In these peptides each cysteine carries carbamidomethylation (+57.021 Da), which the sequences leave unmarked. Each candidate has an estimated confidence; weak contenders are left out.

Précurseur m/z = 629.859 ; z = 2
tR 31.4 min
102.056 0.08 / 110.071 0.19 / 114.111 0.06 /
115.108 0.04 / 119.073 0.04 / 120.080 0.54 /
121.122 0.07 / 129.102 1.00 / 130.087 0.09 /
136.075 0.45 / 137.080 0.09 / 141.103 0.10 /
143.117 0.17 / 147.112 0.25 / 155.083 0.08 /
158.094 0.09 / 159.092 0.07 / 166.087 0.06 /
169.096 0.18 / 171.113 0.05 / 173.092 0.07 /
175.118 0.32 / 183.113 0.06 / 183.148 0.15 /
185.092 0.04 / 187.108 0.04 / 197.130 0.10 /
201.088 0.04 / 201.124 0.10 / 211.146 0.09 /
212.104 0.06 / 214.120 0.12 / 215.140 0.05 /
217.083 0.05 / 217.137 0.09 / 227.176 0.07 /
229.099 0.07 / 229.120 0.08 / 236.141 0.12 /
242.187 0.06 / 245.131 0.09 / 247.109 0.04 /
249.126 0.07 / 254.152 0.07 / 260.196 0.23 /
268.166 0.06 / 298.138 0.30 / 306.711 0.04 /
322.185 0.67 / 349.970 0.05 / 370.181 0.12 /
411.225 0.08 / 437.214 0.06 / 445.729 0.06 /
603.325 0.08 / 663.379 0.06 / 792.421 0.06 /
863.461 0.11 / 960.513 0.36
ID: GLKPAEIIDFR
Match confidence: 99%
Mods: none
Formula: C58H95N15O16
Calculated monoisotopic mass: 1257.7081 Da
Bonds covered: 8 of 10
Neutral mass: 1257.703 Da
Specificity: one end was not made by the enzyme
Fragment annotation: 175.118 -> y1; 322.185 -> y2; 437.214 -> y3; 663.379 -> y5; 792.421 -> y6; 863.461 -> y7; 960.513 -> y8; 171.113 -> b2; 158.094 -> y1-NH3; 143.117 -> a2; 298.138 -> internal PAE; 411.225 -> internal PAEI; 102.056 -> immonium E; 120.080 -> immonium F

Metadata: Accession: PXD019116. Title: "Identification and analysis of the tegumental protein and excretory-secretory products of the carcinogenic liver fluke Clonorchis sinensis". Species in the dataset: Rattus norvegicus and Clonorchis sinensis. Experimental condition: time: adult stage. Proteins were proteolysed with trypsin. Data acquired on LTQ Orbitrap Elite.